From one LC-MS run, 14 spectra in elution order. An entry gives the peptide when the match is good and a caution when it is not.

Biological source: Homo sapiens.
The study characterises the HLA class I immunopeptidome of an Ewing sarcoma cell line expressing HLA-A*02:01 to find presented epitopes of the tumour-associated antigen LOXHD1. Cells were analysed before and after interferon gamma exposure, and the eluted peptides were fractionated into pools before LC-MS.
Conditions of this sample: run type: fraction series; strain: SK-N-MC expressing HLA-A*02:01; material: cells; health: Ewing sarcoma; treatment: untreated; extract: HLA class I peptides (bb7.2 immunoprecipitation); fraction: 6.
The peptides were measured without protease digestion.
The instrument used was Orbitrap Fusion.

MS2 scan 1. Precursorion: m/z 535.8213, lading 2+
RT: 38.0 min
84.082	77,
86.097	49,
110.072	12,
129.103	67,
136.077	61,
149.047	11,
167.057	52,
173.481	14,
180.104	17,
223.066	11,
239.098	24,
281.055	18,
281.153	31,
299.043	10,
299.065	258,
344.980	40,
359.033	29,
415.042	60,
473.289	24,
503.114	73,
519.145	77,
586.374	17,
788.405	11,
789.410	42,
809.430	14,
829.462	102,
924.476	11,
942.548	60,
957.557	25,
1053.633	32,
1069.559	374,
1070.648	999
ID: KLNELGQRI
Conf.: 0.90
Modified residues: none; Organism: Homo sapiens
Fragment ions: K-NH3 immonium 84.082, L/I immonium 86.097, y4 473.289, y5 586.374, y7 829.462, y8 942.548

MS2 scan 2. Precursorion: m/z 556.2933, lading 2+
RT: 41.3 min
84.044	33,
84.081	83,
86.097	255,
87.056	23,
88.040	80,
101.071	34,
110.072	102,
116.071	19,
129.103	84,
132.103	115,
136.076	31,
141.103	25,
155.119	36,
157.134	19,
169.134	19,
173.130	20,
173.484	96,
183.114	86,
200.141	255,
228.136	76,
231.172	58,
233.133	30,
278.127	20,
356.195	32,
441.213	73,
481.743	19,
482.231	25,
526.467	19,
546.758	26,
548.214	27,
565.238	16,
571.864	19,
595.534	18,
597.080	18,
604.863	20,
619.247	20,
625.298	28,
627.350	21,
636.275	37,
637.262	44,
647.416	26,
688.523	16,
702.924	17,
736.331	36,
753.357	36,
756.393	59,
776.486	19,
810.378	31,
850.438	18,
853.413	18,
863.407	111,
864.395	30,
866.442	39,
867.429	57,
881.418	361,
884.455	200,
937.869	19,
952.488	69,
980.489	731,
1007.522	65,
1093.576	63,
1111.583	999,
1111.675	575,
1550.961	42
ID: NLQETHSAVL
Conf.: 0.99
Modified residues: none; Organism: Homo sapiens
Fragment ions: E-H2O immonium 84.044, L/I immonium 86.097, a1 87.056, Q immonium 101.071, H immonium 110.072, y1 132.103, a2 200.141, b2 228.136, y2 231.172, b3 356.195, b8++ 441.213, b9-H2O++ 481.743, b9-NH3++ 482.231, y6 627.350, y7 756.393, b7 810.378, b8-H2O 863.407, b8-NH3 864.395, y8-H2O 866.442, y8-NH3 867.429, b8 881.418, y8 884.455, a9 952.488, b9 980.489, prec 1111.583

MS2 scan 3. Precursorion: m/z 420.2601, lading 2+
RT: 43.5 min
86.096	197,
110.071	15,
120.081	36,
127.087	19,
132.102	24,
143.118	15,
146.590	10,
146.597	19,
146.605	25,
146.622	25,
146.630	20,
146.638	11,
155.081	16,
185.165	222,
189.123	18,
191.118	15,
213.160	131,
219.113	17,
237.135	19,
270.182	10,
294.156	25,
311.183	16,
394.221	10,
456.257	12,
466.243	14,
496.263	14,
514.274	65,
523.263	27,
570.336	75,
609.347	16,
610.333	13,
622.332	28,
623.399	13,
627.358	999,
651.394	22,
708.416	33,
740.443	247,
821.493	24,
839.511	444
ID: VLGPRGAGL
Conf.: 0.99
Modified residues: none; Organism: Homo sapiens
Fragment ions: L/I immonium 86.096, int GP-CO 127.087, y1 132.102, int GP 155.081, a2 185.165, y2 189.123, b2 213.160, b3 270.182, int GPR 311.183, y5-NH3 456.257, y6 570.336, y7-NH3 610.333, a7 623.399, y7 627.358, b7 651.394, b8 708.416, y8 740.443, prec 839.511

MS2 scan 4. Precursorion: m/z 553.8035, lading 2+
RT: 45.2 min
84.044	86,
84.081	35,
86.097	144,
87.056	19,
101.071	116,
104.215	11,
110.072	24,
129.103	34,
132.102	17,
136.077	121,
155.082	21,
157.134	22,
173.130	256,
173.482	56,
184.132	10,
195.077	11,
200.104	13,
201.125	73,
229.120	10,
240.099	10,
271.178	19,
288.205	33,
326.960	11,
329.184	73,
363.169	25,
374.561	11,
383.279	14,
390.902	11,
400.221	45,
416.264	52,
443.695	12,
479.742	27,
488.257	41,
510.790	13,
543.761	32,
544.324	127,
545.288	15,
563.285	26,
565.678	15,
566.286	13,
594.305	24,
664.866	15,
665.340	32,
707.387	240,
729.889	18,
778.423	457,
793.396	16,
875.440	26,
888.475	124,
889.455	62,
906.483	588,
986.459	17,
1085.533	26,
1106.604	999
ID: SLQAYQQRL
Conf.: 0.99
Modified residues: none; Organism: Homo sapiens
Fragment ions: Q-NH3 immonium 84.044, L/I immonium 86.097, Q immonium 101.071, y1 132.102, Y immonium 136.077, a2 173.130, int QA 200.104, b2 201.125, y2-NH3 271.178, y2 288.205, b3 329.184, int QAY 363.169, b4 400.221, y3 416.264, b8-NH3++ 479.742, b8++ 488.257, y4 544.324, prec-NH3++ 545.288, b5 563.285, y5 707.387, y6 778.423, y7-NH3 889.455, y7 906.483, prec 1106.604

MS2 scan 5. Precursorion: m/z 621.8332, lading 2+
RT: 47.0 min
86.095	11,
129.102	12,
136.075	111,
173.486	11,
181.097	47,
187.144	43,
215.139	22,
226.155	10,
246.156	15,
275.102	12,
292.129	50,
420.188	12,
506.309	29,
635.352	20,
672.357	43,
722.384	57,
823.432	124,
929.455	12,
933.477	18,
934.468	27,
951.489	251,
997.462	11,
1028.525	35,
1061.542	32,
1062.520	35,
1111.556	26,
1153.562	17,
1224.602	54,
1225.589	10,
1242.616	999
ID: TLVEQPKGEEL
Conf.: 0.90
Modified residues: none; Organism: Homo sapiens
Fragment ions: L/I immonium 86.095, a2 187.144, b2 215.139, y6 672.357, y8 929.455, y9 1028.525, b10 1111.556
Likely also present: YQQTSEFIRA (2+, m/z 621.81): y2 246.156, b2 292.129, b3 420.188, y4 506.309, y5 635.352, y6 722.384, y7 823.432, y8 951.489, b8 997.462, b9 1153.562

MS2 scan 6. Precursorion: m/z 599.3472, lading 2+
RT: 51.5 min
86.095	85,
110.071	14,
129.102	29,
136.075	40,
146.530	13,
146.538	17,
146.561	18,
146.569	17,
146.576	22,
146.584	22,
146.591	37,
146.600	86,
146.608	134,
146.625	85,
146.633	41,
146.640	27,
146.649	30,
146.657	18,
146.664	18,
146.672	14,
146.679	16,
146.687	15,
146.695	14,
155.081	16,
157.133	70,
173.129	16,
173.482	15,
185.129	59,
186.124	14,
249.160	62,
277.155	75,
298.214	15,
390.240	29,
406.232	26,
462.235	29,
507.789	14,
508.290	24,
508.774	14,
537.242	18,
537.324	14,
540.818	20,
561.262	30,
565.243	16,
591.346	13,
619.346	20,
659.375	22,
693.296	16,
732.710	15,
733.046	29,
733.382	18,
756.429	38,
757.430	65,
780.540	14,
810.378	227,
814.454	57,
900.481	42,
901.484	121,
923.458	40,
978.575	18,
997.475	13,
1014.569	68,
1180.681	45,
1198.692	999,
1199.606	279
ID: ALLSGPPGVGKTT
Conf.: 0.90
Modified residues: none; Organism: Homo sapiens
Fragment ions: L/I immonium 86.095, a2 157.133, b2 185.129, b3 298.214, y4 406.232, y7 659.375, y8 756.429, y10 900.481

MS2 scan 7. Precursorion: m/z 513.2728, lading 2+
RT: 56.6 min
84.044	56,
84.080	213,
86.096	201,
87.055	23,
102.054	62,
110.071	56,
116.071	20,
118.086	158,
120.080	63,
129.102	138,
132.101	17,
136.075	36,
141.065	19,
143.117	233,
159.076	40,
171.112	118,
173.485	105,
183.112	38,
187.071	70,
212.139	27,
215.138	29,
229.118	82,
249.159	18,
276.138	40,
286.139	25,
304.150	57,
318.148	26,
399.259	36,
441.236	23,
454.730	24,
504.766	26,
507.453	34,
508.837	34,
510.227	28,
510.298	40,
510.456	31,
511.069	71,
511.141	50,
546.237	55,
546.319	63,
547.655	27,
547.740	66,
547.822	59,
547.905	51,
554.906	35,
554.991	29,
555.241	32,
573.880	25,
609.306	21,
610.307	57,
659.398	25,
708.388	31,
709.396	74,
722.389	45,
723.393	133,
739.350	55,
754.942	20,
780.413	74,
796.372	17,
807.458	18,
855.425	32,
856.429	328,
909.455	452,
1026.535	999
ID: GLM[+15.9949]KYIGEV
Conf.: 0.99
Modified residues: oxidation on M3; Organism: Homo sapiens
Fragment ions: E-H2O immonium 84.044, K-NH3 immonium 84.080, L/I immonium 86.096, E immonium 102.054, y1 118.086, Y immonium 136.075, a2 143.117, b2 171.112, y2-H2O 229.118, y3-H2O 286.139, y3 304.150, b3 318.148, b8++ 454.730, b5 609.306, y6 708.388, b6 722.389, y7 855.425

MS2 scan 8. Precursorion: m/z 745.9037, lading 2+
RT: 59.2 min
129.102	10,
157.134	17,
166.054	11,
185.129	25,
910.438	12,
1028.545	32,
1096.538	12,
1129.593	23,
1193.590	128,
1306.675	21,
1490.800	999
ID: ALLPSVKEDKMLM[+15.9949]
Conf.: 0.75
Alternatives: ALLPSVKEDKM[+15.9949]LM (0.15)
Organism: Homo sapiens
Fragment ions (best match): a2 157.134, y1 166.054, b2 185.129, y7 910.438, y9 1096.538, y10-CH4SO 1129.593, y10 1193.590, y11 1306.675, prec 1490.800

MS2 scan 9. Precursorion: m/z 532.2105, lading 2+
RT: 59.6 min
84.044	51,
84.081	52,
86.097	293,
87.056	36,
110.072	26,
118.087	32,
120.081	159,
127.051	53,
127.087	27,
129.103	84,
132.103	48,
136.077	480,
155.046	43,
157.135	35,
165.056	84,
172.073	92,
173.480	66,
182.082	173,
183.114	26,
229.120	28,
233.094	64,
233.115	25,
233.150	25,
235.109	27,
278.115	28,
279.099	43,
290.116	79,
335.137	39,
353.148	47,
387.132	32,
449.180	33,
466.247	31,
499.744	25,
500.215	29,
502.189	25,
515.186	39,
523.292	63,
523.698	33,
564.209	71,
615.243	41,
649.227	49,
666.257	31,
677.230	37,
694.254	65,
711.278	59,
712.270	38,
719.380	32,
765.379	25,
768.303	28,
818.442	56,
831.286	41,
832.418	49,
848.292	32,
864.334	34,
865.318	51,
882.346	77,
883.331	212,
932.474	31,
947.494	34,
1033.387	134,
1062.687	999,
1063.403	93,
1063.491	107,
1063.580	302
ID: GNYNDFGNY
Conf.: 0.99
Modified residues: none
Fragment ions: N immonium 87.056, F immonium 120.081, Y immonium 136.077, b2-NH3 155.046, b2 172.073, y1 182.082, y2-H2O 278.115, y2-NH3 279.099, b3 335.137, y3 353.148, b4 449.180, y4 500.215, prec-NH3++ 523.698, b5 564.209, y5 615.243, b6-NH3 694.254, b6 711.278, y6-NH3 712.270, b7 768.303, b8-H2O 864.334, b8-NH3 865.318, b8 882.346

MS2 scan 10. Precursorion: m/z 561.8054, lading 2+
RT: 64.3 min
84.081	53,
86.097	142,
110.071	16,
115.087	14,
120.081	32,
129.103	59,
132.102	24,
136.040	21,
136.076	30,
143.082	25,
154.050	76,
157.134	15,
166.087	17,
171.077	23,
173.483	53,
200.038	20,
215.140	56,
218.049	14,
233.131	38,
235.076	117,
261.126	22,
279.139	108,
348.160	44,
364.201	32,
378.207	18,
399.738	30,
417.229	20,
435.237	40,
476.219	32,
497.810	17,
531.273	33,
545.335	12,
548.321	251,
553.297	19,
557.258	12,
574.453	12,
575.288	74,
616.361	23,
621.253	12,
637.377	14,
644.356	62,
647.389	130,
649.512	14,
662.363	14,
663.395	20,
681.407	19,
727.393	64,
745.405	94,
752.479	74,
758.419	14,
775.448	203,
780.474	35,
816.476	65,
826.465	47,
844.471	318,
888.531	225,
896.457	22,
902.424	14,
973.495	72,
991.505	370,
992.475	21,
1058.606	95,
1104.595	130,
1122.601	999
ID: SM[+15.9949]IQVPYRL
Conf.: 0.99
Modified residues: oxidation on M2; Organism: Homo sapiens
Fragment ions: L/I immonium 86.097, y1 132.102, Y immonium 136.076, b2-CH4SO 171.077, b2 235.076, b3 348.160, int PYR 417.229, b4 476.219, y4 548.321, b5 575.288, y5 647.389, y6-NH3 758.419, y6 775.448, y7 888.531, b8-H2O 973.495, b8 991.505, prec 1122.601

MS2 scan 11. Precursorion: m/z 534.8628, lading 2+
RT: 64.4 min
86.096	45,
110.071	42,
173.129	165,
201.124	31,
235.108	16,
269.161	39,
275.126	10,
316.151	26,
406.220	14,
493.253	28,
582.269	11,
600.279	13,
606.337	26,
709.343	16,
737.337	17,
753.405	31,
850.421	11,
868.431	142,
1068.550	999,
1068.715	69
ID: LLVKVIDRI
Conf.: 0.60
Fragment ions: L/I immonium 86.096, prec 1068.715

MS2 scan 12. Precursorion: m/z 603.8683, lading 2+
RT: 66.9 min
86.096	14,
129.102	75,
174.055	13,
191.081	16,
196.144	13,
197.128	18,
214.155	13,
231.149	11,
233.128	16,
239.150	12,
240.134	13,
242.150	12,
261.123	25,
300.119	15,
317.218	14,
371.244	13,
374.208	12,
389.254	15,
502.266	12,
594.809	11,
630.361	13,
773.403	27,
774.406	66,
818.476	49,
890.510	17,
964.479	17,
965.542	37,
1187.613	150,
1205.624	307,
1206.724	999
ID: KLFPYIQKGL
Conf.: 0.90
Modified residues: none; Organism: Homo sapiens
Fragment ions: L/I immonium 86.096, y3 317.218, b3-H2O 371.244, b3 389.254, y7 818.476, b7 890.510, y8 965.542, prec 1206.724

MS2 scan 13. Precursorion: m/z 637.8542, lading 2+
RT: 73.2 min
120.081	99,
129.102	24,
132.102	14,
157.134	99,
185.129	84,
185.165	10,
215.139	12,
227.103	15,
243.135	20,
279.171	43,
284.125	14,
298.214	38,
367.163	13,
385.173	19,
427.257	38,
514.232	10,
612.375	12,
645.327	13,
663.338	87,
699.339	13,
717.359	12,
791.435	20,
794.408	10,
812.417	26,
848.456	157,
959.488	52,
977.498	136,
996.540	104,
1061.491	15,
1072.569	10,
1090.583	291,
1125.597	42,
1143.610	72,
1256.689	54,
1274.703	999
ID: ALLEGKPEGTFL
Conf.: 0.99
Modified residues: none
Fragment ions: F immonium 120.081, y1 132.102, a2 157.134, b2 185.129, int LE-CO 215.139, int PE 227.103, int LE 243.135, y2 279.171, int PEG 284.125, b3 298.214, int PEGT 385.173, b4 427.257, b6 612.375, y6-H2O 645.327, y6 663.338, y7 791.435, y8 848.456, y9-H2O 959.488, y9 977.498, b10 996.540, y10-H2O 1072.569, y10 1090.583, b11-H2O 1125.597, b11 1143.610, prec 1274.703

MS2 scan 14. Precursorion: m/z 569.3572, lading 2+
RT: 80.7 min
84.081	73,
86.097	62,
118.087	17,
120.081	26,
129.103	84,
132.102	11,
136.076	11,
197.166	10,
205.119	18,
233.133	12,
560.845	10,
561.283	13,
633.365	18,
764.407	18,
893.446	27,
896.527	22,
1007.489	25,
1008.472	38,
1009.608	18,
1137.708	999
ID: KLFKLVFGSV
Conf.: 0.90
Modified residues: none; Organism: Homo sapiens
Fragment ions: K-NH3 immonium 84.081, L/I immonium 86.097, y1 118.087, F immonium 120.081, y2 205.119, prec-NH3++ 560.845, y8 896.527, y9 1009.608, prec 1137.708